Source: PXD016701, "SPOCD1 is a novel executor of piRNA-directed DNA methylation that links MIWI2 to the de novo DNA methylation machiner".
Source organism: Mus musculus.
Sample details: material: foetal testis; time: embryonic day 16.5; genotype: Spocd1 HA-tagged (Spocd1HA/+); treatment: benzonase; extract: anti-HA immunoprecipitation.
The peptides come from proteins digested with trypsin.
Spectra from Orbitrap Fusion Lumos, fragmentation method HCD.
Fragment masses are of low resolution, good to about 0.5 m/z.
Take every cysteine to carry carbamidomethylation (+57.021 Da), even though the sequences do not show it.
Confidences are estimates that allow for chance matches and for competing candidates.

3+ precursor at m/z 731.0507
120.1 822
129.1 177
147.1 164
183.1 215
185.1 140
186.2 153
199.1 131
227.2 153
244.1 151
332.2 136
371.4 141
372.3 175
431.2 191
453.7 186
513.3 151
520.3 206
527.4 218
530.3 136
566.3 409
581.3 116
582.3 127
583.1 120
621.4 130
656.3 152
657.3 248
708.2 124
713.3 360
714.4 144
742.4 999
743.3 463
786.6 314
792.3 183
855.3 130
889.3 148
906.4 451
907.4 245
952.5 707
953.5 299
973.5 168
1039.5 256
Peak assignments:
- y1 +K, 147.1
- y3 +GQ, 332.2
- y4 +V, 431.2
- y5 +V, 530.3
- y7 +PD, 742.4
- y8 +L, 855.3
- y9 +P, 952.5
- y10 +S, 1039.5
- y10++, 520.3
- b2 +NA, 186.2
- b7, 792.3
- b8 +N, 906.4
- b8++, 453.7
- b9++ +F, 527.4
- y5-NH3, 513.3
- b8-NH3, 889.3
- y1-H2O or y2-H2O++, 129.1
- immonium F, 120.1
- y7 isotope, 743.3
- b8 isotope, 907.4
- y9 isotope, 953.5
Top candidate: NADKSYLNFVSPLPDVVGQK
Conf.: high
Mods: none | Molecular formula: C99H155N25O31 | Mass error: -0.8 ppm | Intensity explained: 65% | Backbone bonds with an ion: 12 of 19 | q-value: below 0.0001 | From protein: Zinc finger protein 281 (Znf281, Q99LI5) | Taxon: Mus musculus | Observed mass: 2190.130 Da